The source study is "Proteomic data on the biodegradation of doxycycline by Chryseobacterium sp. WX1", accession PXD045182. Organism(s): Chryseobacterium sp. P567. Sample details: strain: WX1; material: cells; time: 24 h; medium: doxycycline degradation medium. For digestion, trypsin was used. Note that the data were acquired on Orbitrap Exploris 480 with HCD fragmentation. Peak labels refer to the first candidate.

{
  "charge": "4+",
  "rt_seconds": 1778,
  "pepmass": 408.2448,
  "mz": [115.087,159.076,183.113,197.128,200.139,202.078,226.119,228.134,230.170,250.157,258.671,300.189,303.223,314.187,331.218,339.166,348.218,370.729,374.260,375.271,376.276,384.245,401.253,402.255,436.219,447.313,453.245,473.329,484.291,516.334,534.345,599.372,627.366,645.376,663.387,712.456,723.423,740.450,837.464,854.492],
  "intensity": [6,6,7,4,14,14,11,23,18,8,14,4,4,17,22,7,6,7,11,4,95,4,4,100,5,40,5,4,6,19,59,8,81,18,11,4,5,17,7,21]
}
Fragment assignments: y1 +K(tmt) 376.276, y2 +A 447.313, y3 +S 534.345, y4 +E 663.387, b1 +(tmt)-T 331.218, b2 +A 402.255, b4 +PQ 627.366, b5 +I 740.450, b6 +N 854.492, y3-H2O 516.334, y3-H2O^2+ 258.671, y4-H2O 645.376, b2-H2O 384.245, b5-NH3 723.423, b6-NH3 837.464, a1 303.223, a2 374.260, a4 599.372, a5 712.456, SA internal 159.076, IN-CO internal 200.139, PQ internal 226.119, IN internal 228.134, PQIN internal 453.245, cleaved tag 230.170
Leading candidate: (tmt)-TAPQINLESAK(tmt)
Chance of being right: 99%
Molecular formula: C66[13C]8H126N16[15N]2O22
Mass error: -0.1 ppm
Matched intensity: 86%